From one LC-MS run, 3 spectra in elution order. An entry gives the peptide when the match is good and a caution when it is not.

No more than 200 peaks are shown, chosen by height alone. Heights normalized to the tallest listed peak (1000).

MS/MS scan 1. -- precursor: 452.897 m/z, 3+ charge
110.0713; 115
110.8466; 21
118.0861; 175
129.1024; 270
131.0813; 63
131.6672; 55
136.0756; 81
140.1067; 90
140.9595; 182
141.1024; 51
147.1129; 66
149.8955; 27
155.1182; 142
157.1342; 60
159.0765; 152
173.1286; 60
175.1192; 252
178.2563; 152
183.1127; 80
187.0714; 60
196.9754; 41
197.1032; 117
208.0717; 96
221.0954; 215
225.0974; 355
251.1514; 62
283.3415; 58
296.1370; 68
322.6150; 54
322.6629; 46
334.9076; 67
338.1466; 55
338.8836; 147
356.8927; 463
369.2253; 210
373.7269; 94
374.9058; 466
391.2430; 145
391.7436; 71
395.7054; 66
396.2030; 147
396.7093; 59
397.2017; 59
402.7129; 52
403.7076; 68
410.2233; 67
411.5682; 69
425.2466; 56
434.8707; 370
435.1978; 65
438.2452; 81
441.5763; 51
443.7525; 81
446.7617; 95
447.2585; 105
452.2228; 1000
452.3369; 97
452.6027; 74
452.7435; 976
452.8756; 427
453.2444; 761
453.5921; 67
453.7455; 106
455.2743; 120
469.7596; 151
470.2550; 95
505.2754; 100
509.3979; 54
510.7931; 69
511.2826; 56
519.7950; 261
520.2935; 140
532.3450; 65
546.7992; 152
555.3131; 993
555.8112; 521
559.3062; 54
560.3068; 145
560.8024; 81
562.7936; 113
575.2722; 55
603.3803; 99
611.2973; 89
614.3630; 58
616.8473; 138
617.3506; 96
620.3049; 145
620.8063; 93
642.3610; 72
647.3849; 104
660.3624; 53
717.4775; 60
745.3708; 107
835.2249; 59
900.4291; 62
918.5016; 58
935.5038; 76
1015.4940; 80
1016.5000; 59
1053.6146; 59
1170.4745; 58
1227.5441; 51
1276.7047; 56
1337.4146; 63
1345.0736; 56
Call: SHAKKATVDADDV
ID confidence: 90%
Monoisotopic mass: 1355.6681 Da
Peak assignments: imm(H) = 110.0713 | y1 = 118.0861 | a2 = 197.1032 | b2 = 225.0974 | b3 = 296.1370 | b9^2+ = 469.7596 | b10^2+ = 505.2754 | b11^2+ = 562.7936 | b12-H2O^2+ = 611.2973 | b12^2+ = 620.3049 | b12^2+ isotope = 620.8063

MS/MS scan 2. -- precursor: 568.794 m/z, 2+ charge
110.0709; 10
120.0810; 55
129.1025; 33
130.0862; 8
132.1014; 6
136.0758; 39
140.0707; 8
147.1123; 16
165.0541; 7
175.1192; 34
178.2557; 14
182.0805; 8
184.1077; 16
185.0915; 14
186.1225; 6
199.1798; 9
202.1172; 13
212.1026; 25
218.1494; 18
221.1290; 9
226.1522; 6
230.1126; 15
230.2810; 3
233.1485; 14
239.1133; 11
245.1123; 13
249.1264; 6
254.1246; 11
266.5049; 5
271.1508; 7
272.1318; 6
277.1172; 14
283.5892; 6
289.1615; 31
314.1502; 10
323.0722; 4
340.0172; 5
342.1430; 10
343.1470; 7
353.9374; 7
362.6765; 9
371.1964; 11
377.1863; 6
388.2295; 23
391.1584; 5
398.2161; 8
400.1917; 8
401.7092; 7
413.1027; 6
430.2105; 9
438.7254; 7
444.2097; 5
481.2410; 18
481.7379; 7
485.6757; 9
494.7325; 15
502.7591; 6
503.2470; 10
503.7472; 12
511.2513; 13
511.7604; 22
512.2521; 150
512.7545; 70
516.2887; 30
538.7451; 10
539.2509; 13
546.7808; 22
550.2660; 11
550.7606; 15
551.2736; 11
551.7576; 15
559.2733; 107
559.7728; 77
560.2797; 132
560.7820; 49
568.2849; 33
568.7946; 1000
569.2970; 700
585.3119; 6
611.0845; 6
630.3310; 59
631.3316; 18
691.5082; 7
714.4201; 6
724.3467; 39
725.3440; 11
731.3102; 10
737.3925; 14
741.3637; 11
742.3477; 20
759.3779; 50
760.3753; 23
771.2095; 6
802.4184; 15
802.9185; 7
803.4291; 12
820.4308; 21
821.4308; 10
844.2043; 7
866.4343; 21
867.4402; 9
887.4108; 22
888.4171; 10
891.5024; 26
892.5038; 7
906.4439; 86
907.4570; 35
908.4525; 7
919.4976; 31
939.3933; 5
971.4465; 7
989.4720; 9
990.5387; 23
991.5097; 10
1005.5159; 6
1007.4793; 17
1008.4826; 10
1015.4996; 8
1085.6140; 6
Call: NREARNYTL
ID confidence: 75%
Lower-ranked matches: other, 25%
Peak assignments: y1 = 132.1014 | imm(Y) = 136.0758 | y2 = 233.1485 | b2-NH3 = 254.1246 | b2 = 271.1508 | b6-NH3^2+ = 362.6765 | b3 = 400.1917 | b7-NH3^2+ = 444.2097 | b8-NH3^2+ = 494.7325 | y8-H2O^2+ = 502.7591 | b8^2+ = 503.2470 | b8^2+ isotope = 503.7472 | precursor-NH3^2+ = 560.2797 | precursor-NH3^2+ isotope = 560.7820 | precursor^2+ = 568.7946 | precursor^2+ isotope = 569.2970 | b6-NH3 = 724.3467 | b6-NH3 isotope = 725.3440 | y6 = 737.3925 | b6 = 741.3637 | y7 = 866.4343 | y7 isotope = 867.4402 | b7-NH3 = 887.4108 | b7-NH3 isotope = 888.4171 | y8-NH3 = 1005.5159

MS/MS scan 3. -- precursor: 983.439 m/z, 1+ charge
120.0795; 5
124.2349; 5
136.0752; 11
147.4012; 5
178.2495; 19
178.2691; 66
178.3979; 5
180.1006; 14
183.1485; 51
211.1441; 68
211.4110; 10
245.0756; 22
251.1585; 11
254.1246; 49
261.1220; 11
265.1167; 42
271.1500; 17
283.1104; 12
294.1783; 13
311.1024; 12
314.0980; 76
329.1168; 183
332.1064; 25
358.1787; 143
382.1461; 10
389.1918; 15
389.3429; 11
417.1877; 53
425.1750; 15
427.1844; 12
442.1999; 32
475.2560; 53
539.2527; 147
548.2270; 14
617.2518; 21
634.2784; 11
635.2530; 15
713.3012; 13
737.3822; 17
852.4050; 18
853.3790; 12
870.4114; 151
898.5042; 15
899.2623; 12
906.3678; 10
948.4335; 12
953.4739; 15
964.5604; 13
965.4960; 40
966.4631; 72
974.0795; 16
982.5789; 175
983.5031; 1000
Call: DESIPIM[+15.9949]Y
ID confidence: 95%
Monoisotopic mass: 982.4317 Da
Peak assignments: imm(Y) = 136.0752 | b2 = 245.0756 | y2-CH4SO = 265.1167 | y2 = 329.1168 | b3 = 332.1064 | internal-PIM[+15.9949] = 358.1787 | b4-H2O = 427.1844 | y3 = 442.1999 | y4-CH4SO = 475.2560 | y4 = 539.2527

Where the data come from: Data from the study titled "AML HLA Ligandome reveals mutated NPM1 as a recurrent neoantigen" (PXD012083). This one is from Homo sapiens. Experimental condition: clinical group: acute myeloid leukemia; extract: HLA-bound peptides (immunoprecipitation). The workflow contained no protease digestion step. Fragmentation was carried out by HCD.